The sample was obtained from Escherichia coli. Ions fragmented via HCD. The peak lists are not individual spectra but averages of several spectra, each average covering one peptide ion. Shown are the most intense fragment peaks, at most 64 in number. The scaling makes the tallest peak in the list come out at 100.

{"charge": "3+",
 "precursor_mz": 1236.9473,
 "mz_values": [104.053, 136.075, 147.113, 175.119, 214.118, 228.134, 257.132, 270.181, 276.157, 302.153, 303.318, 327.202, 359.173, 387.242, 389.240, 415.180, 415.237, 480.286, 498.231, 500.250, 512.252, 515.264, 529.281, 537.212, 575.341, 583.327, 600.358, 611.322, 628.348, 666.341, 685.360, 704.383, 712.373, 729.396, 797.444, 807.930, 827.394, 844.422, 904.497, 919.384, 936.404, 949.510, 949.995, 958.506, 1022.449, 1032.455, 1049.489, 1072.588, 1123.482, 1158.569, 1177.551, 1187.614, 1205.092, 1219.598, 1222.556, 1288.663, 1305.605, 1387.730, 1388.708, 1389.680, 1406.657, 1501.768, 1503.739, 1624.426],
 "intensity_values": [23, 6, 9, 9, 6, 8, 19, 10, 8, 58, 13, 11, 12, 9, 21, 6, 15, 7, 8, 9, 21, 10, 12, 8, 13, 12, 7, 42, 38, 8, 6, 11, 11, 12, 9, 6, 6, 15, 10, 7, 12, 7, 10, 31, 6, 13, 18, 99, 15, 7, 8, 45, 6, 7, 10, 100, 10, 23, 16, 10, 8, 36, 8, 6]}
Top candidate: TSENGAQAISDYLGANGKGLM(+15.99)LNVTDPASIESVLEK (prob. 90%)
Theoretical neutral mass: 3707.8200 Da | Bond coverage: 12 of 35 | Protein match: 3-oxoacyl-[acyl-carrier-protein] reductase FabG (fabG, P0AEK2) | Position in protein: 37-72
Peaks accounted for: y12+ 1288.663, y10+ 1072.588, y11+ 1187.614, y14+ 1501.768, y9-NH3+ 958.506, y13+ 1387.730, immonium M 104.053, y3+ 389.240, y5+ 575.341, y6+ 704.383, internal LNV 327.202, y8+ 904.497, y1+ 147.113, y2+ 276.157, internal LN 228.134, y15++ 807.930, immonium Y 136.075, internal NV 214.118, y13-H2O++ 685.360